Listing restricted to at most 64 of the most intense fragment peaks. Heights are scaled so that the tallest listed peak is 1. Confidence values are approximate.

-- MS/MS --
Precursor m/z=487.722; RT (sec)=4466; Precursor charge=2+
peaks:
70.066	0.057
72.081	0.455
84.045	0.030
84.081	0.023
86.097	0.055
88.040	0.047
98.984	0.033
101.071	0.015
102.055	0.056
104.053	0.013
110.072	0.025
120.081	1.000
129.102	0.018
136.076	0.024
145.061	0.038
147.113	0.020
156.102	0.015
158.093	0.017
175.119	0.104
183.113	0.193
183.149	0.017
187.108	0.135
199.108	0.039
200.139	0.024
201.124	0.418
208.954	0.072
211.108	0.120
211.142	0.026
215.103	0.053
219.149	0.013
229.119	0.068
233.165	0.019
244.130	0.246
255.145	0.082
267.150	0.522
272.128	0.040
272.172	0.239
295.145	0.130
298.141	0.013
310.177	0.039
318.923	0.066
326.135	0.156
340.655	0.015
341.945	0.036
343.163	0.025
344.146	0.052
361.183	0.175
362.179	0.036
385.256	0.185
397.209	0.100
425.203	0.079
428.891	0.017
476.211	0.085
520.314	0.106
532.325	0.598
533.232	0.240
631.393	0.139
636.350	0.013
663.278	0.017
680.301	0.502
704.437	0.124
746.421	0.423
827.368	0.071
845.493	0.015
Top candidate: FFFGDGER - almost certain, 99%
Elemental formula: C46H59N11O13
Theoretical neutral mass: 973.4294 Da
Cleavages seen: 6 of 7
Protein: Salivary secreted protein (Q8MVG4)
Taxon: Ixodes scapularis
Neutral mass: 973.429 Da
Cleavage: one end was not made by the enzyme
Order taken from the database: G6-E7
Explained peaks: 175.119: y1+; 361.183: y3+; 476.211: y4+; 533.232: y5+; 680.301: y6+; 340.655: y6++; 827.368: y7+; 295.145: b2+; 158.093: y1-NH3+; 663.278: y6-NH3+; 267.150: a2+; 84.045: imm E-H2O; 88.040: imm D; 102.055: imm E; 120.081: imm F

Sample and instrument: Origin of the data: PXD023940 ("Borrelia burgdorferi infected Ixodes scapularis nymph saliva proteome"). The study identifies saliva proteins secreted by Ixodes scapularis nymph ticks, uninfected or infected with Borrelia burgdorferi, to find candidates linked to Lyme disease transmission. Saliva was collected non-invasively from unfed nymphs, from nymphs fed on rabbits every 12 h through 72 h, and from replete-fed nymphs. Each time point was analysed by LC-MS/MS in triplicate. Experimental condition: organism: Ixodes scapularis; material: saliva. The digest was prepared with trypsin. Source instrument: Q Exactive.